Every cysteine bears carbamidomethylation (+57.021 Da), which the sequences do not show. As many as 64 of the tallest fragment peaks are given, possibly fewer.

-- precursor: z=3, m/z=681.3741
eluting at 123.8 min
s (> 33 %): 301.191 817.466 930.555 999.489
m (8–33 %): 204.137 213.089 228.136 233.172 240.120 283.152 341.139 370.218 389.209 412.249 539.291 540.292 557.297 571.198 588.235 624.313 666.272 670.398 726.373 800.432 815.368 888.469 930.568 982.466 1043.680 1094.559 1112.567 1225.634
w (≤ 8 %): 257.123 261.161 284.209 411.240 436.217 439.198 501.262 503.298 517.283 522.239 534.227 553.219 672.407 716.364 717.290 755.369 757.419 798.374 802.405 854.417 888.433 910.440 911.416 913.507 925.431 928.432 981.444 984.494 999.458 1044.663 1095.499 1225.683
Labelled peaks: y7 = 817.47, y3 = 301.19, b9 = 999.49, y8 = 930.56, y6 = 670.40, b9-NH3 = 982.47, y5-NH3 = 540.29, b10 = 1112.57, int. VQ = 228.14, b10-H2O = 1094.56, y2 = 204.14, y7-NH3 = 800.43, b11 = 1225.63, y4-H2O = 411.24, int. LF = 261.16, y8-NH3 = 913.51, int. FLQQ = 517.28
Peptide: ALVQTEDNQLLFLQQPGK
Posterior probability: 0.90
PTMs: none
Molecular formula: C91H148N24O29
Share of listed intensity explained: 50%
Bonds covered: 6 of 17
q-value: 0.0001
Residues the ladder does not order: A1-Q9, L13-Q15, G17-K18

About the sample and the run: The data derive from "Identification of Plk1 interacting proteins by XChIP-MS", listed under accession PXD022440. Origin (species): Xenopus laevis. Recorded for this sample: material: chromatin immunoprecipitate from sperm nuclei replicated in egg extract; extract: formaldehyde cross-linked chromatin immunoprecipitation, in-gel tryptic digest. Digest: trypsin. Instrument for these spectra: TripleTOF 4600.